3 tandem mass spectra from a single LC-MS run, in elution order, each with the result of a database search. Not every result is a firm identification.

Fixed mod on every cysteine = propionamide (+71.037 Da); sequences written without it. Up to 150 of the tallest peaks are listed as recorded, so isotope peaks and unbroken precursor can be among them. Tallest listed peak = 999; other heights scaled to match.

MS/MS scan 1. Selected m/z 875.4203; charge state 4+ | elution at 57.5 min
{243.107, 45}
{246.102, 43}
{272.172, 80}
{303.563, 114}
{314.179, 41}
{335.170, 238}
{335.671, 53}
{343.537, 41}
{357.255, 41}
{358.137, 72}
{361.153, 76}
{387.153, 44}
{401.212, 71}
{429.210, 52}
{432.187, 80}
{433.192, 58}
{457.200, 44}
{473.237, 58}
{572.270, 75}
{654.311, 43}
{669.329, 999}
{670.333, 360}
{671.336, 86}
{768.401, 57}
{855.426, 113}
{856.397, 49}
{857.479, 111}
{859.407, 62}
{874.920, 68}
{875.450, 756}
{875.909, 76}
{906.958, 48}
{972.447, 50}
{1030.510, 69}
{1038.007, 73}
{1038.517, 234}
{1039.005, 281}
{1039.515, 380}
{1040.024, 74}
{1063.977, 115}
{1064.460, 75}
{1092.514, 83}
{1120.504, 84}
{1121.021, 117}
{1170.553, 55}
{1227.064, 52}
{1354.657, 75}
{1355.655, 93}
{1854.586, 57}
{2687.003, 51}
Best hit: NADGVTLMGINQTGDQASQNKPSSDLSVPGNPER picked at isotope +1 - 0.70; NADGVTLMGINQTGDQASQN(+0.98)KPSSDLSVPGNPER - 0.10; other - 0.20
Marked peaks (top candidate): y3 401.212; y5 572.270; y6 669.329; y6++ 335.170; y7 768.401; y8 855.426; y11 1170.553; y13 1354.657; b4 358.137; b5 457.200; b9 859.407; b22++ 1121.021; b7-NH3 654.311; b21-NH3++ 1063.977; a5 429.210; int NQ 243.107; y6++ isotope 335.671; y6 isotope 670.333; y6 2nd isotope 671.336; y13 isotope 1355.655

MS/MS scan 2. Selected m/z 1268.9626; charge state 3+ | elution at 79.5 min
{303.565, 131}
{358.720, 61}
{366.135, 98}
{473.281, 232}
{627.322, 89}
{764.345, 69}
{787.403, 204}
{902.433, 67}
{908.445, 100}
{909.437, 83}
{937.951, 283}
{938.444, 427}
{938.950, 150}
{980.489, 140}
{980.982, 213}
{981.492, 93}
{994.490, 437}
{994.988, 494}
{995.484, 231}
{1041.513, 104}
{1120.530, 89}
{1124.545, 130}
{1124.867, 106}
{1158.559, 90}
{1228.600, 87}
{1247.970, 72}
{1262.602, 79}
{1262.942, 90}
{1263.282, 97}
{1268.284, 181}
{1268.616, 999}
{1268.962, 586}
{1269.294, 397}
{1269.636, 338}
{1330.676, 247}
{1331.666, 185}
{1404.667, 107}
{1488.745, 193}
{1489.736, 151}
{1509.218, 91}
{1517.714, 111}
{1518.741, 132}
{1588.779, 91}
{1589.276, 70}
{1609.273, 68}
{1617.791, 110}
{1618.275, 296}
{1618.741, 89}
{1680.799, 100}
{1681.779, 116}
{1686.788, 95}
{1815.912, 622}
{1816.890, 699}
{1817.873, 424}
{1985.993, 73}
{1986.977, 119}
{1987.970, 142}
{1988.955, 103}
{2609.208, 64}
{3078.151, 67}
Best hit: AFITHGGSNGVYEAIYHGIPMVGTPLFADQADNIAR picked at isotope +2 - 0.90
PTMs: none; Theoretical neutral mass: 3801.8573 Da; Intensity explained: 44%
Marked peaks: y4 473.281; y7 787.403; y8 902.433; y10 1120.530; y12 1330.676; y14 1488.745; y17 1815.912; y17++ 908.445; y19 1985.993; y30++ 1588.779; b6 627.322; b11 1041.513; b14 1404.667; b15 1517.714; b16 1680.799; b17++ 909.437; b18++ 937.951; b19++ 994.490; b24-NH3++ 1228.600; a15 1489.736; p-NH3+++ 1262.602; b18++ isotope 938.444; b18++ 2nd isotope 938.950; b19++ isotope 994.988; b19++ 2nd isotope 995.484; p-NH3+++ isotope 1262.942; p-NH3+++ 2nd isotope 1263.282; y30++ isotope 1589.276

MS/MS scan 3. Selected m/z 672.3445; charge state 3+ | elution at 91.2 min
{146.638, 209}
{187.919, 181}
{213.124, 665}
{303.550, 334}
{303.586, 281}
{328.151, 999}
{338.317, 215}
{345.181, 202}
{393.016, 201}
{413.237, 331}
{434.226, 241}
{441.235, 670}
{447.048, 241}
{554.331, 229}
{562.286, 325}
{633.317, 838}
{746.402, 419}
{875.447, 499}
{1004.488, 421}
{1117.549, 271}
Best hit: (+27.99)-LADLLEQSLEELAQAESK - 0.85; other - 0.15
PTMs: formylation on the N-terminus; Theoretical neutral mass: 2014.0106 Da; Intensity explained: 72%
Marked peaks: y4 434.226; y5 562.286; y6 633.317; y7 746.402; y8 875.447; y9 1004.488; b2 213.124; b3 328.151; b4 441.235; y3-H2O 345.181; a4 413.237

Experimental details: Sample origin: Bos taurus. Experimental condition: strain: German Holstein; material: kidney cortex and medulla; medium: total mixed ration, 15% crude protein. The protease used was trypsin. The peptides were measured on Q Exactive HF.